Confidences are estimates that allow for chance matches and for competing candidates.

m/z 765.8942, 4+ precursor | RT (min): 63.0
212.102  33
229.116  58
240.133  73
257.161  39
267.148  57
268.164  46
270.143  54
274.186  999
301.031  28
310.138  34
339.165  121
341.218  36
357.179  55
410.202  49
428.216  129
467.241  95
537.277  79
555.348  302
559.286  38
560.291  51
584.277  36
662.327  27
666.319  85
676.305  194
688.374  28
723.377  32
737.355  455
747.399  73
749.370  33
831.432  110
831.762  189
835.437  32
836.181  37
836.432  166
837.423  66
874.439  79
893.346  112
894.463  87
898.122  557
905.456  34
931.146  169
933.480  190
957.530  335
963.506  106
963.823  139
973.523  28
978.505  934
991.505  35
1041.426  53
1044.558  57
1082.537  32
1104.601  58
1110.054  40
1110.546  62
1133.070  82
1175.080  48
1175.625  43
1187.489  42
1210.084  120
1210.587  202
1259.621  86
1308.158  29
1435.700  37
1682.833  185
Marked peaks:
y2: 274.186
y5: 662.327
y10: 1210.587
y12: 1435.700
y15 2+: 894.463
y17 2+: 978.505
y20 2+: 1133.070
y22 3+: 831.432
y23 3+: 874.439
y24 3+: 898.122
y25 3+: 931.146
y26 3+: 963.506
b3: 270.143
y2-NH3: 257.161
y14-NH3 2+: 837.423
internal-ID: 229.116
internal-APV: 268.164
internal-PPD: 310.138
y22 3+ M+1: 831.762
Best match: TAPVAEARPPDPAPVRPQSQSVFC[Carbamidomethyl]IDVR
Assignment confidence: 90%
Elemental formula: C133H214N40O41S; Calculated monoisotopic mass: 3059.5611 Da; Backbone bonds with an ion: 12 of 27; Protein: Probable inorganic carbon transporter subunit DabA (dabA, A0A0K2GK39); Residues: 469-496; Neutral mass: 3059.548 Da; Order not fixed by the main ion series: T1-A2, A7-R8, P9-D11, P12-A13, P14-R16, P17-Q18, S19-F23, C24-D26, V27-R28

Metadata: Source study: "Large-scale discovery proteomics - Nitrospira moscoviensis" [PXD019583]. Sample source (organism): Nitrospira moscoviensis. Recorded for this sample: run type: fraction series; strain: M-1; genome: NZ_CP011801.1; material: cells; medium: NOB mineral salts medium with nitrite; setting: membrane bioreactor, steady state; extract: soluble protein fraction, high pH reversed-phase fractionated; fraction: high pH fraction 6. Enzyme used for proteolysis: trypsin. What were the spectra measured on? Q Exactive.